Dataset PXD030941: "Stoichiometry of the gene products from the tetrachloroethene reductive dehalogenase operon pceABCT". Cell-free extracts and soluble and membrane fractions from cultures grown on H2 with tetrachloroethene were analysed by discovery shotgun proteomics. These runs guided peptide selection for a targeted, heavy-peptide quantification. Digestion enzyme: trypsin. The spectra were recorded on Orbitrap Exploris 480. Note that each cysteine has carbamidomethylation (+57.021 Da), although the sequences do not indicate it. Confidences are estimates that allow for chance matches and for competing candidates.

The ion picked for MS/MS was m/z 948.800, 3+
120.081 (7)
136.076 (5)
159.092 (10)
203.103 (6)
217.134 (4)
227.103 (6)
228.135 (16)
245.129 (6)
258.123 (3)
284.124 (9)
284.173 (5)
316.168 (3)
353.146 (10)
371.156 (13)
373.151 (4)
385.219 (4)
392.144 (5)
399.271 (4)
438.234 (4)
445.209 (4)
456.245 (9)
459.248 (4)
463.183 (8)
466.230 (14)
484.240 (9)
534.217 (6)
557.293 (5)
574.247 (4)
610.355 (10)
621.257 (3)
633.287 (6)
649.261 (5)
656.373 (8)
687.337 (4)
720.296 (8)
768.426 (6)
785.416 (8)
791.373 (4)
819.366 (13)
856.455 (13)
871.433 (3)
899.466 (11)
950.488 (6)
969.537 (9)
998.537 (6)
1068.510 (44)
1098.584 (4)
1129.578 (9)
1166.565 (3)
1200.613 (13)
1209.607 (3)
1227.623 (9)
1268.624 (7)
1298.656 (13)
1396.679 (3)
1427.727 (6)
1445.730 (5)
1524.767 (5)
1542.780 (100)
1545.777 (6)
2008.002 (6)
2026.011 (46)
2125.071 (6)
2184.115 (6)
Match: WADEFAVPEGSIPFAEELAEGTLTHK (99%)
Calculated mass: 2843.3654 Da
Share of listed intensity explained: 63%
Backbone bonds with an ion: 16 of 25
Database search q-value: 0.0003
Neutral mass: 2843.378 Da
Stretches of unproven order: W1-A2, E4-F5, P8-I12, G21-L23, H25-K26
Fragment annotation:
m/z 284.173: y2+
m/z 385.219: y3+
m/z 656.373: y6+
m/z 785.416: y7+
m/z 856.455: y8+
m/z 969.537: y9+
m/z 1098.584: y10+
m/z 1227.623: y11+
m/z 1298.656: y12+
m/z 1445.730: y13+
m/z 1542.780: y14+
m/z 2026.011: y19+
m/z 2125.071: y20+
m/z 258.123: b2+
m/z 373.151: b3+
m/z 649.261: b5+
m/z 720.296: b6+
m/z 819.366: b7+
m/z 1209.607: y11-H2O+
m/z 1427.727: y13-H2O+
m/z 1524.767: y14-H2O+
m/z 2008.002: y19-H2O+
m/z 791.373: a7+
m/z 217.134: int(PF-CO)
m/z 227.103: int(PE)
m/z 245.129: int(PF)
m/z 284.124: int(PEG)
m/z 316.168: int(PFA)
m/z 371.156: int(PEGS)
m/z 392.144: int(DEF)
m/z 445.209: int(PFAE)
m/z 463.183: int(ADEF)
m/z 484.240: int(PEGSI)
m/z 574.247: int(PFAEE)
m/z 687.337: int(PFAEEL)
m/z 120.081: imm F
m/z 159.092: imm W